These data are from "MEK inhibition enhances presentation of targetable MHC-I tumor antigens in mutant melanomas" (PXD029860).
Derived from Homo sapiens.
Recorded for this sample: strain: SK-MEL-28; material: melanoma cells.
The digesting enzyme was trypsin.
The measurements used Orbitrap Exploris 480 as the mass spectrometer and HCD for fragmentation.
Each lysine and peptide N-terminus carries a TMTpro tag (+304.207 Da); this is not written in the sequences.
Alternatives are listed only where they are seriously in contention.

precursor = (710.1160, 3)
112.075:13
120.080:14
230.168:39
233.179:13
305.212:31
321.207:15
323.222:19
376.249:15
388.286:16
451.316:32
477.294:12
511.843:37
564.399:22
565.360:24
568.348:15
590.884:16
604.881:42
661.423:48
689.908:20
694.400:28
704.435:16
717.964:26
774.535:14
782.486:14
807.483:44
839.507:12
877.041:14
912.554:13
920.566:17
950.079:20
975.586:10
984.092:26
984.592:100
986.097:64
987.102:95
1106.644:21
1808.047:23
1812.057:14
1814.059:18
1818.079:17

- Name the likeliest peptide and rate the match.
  {"ATLKWILENK": "99%"}

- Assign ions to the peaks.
  y1 451.316 | y2 565.360 | y3 694.400 | y4 807.483 | y5 920.566 | y6 1106.644 | y9++ 877.041 | b1 376.249 | b2 477.294 | b4++ 511.843 | b5++ 604.881 | b6++ 661.423 | b7++ 717.964 | b8++ 782.486 | b9++ 839.507 | p-NH3+++ 704.435 | cleaved tag 305.212

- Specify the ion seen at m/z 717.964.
  m/z 717.964 is assigned as b7++, that is, the first 7 residues (ATLKWIL), charge 2+.

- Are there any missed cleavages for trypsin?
  After K4; 1 in total.

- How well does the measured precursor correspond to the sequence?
  Referenced to the computed m/z of 710.1152, the error is +1.1 ppm.

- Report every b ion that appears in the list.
  b1, b2, b4, b5, b6, b7, b8 and b9.